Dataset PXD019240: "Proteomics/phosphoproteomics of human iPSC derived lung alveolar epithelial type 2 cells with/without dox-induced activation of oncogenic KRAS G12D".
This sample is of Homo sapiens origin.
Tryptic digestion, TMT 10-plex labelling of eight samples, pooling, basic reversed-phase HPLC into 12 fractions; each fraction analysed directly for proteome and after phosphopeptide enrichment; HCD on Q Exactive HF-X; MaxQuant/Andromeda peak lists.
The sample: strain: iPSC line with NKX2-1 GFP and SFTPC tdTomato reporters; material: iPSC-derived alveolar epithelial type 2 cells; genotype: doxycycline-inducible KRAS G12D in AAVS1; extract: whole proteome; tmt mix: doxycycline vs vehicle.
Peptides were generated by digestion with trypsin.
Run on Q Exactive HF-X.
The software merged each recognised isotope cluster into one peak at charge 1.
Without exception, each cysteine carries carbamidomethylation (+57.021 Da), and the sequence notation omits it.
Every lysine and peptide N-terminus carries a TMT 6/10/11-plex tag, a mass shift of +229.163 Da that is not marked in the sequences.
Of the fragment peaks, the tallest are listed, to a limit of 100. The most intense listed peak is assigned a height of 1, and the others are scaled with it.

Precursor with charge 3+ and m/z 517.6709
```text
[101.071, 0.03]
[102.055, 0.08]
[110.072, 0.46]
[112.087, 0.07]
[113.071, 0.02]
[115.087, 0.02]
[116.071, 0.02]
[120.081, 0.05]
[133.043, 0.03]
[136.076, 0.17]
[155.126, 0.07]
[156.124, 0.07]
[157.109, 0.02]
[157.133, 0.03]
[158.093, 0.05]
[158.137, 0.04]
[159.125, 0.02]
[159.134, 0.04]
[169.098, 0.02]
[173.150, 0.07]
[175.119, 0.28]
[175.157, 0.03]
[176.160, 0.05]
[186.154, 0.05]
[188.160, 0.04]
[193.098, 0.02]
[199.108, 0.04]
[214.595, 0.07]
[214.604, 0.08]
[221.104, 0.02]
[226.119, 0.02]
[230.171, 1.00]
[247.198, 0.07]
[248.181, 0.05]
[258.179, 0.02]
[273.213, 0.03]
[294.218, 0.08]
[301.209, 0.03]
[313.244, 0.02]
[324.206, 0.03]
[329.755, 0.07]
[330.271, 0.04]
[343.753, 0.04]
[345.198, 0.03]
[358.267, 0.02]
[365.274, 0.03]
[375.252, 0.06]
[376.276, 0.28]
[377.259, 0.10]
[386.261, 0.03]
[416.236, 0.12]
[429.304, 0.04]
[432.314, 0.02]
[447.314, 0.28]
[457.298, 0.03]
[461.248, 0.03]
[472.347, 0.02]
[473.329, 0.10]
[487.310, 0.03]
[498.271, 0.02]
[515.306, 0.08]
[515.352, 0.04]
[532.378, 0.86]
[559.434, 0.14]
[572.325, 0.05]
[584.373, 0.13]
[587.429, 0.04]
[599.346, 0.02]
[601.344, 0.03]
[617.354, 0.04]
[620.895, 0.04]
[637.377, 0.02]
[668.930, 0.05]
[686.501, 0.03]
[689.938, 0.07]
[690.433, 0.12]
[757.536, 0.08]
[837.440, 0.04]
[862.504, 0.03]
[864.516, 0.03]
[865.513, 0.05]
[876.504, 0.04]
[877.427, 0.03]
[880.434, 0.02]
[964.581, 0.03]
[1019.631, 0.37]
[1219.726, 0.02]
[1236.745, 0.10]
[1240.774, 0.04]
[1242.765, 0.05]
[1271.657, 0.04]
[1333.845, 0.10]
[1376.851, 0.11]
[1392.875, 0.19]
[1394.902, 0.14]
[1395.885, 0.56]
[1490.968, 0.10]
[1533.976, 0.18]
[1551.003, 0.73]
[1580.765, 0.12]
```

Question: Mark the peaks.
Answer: 175.119 y1; 532.378 y2; 324.206 y3^2+; 865.513 y5; 964.581 y6; 587.429 b1; 294.218 b1^2+; 686.501 b2; 343.753 b2^2+; 757.536 b3; 1019.631 b5; 157.109 y1-H2O; 158.093 y1-NH3; 515.352 y2-NH3; 258.179 y2-NH3^2+; 559.434 a1; 1551.003 parent; 112.087 imm. R-NH3; 120.081 imm. F; 230.171 whole tag

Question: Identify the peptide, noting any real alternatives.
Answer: KVAFDKR
Confidence: confident, 99%